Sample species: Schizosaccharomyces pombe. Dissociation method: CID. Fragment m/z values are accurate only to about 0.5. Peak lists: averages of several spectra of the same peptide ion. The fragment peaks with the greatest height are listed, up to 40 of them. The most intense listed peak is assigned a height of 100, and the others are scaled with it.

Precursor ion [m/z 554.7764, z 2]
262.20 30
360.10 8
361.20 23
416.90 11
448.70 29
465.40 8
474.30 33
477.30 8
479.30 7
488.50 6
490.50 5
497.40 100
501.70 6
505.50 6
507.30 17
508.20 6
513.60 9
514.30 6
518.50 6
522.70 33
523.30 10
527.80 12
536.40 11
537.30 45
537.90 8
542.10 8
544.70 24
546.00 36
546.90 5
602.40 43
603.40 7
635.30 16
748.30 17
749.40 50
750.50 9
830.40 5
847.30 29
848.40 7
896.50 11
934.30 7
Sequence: DPM(+15.99)FQLVSR (confidence 0.99)
Calculated mass: 1107.5383 Da; Intensity explained: 67%; Backbone bonds with an ion: 8 of 8; Order not fixed by the main ion series: none
Matched peaks:
- 497.40: y8^2
- 749.40: y6
- 602.40: y5
- 546.00: p-18^2
- 474.30: y4
- 262.20: y2
- 448.70: y7^2
- 847.30: b7
- 361.20: y3
- 507.30: b4
- 748.30: b6
- 635.30: b5
- 896.50: y7
- 750.50: y6 iso1
- 360.10: b3
- 848.40: b7 iso1
- 934.30: b8
- 603.40: y5 iso1
- 508.20: b4 iso1
- 830.40: b7-17